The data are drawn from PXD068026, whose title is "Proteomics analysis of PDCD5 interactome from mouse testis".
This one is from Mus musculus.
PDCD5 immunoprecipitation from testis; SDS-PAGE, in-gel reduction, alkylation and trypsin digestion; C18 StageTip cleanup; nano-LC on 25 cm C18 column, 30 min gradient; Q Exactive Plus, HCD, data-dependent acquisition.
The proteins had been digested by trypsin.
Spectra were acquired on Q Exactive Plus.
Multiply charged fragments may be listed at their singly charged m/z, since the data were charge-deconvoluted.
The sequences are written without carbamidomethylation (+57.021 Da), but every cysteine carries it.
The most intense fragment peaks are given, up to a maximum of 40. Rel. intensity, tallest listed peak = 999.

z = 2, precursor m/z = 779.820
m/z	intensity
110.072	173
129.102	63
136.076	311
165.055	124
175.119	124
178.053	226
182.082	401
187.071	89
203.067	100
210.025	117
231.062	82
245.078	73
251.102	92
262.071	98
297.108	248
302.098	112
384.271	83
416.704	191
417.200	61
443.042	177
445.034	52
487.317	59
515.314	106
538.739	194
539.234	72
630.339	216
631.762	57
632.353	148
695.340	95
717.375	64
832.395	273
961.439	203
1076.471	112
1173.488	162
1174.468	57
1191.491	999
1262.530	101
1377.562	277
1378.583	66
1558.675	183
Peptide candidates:
1. RKVMDSDEDDADY (high, 99%)
PTMs: none; Calculated monoisotopic mass: 1557.6253 Da; Matched intensity: 71%; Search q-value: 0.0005; Protein: Programmed cell death protein 5 (Pdcd5, P56812); Precursor neutral mass: 1557.625 Da
Marked peaks:
- 136.08: Imm-Y
- 182.08: y1
- 187.07: internal DA
- 203.07: internal DS
- 231.06: internal DD
- 245.08: internal DE
- 297.11: y2
- 302.10: internal DDA
- 384.27: b3
- 416.70: b7²⁺
- 487.32: a4
- 515.31: b4
- 538.74: b9²⁺
- 630.34: b5
- 631.76: b11²⁺
- 717.38: b6
- 832.40: b7
- 961.44: b8
- 1076.47: b9
- 1173.49: b10-H2O
- 1174.47: b10-NH3
- 1191.49: b10
- 1262.53: b11
- 1377.56: b12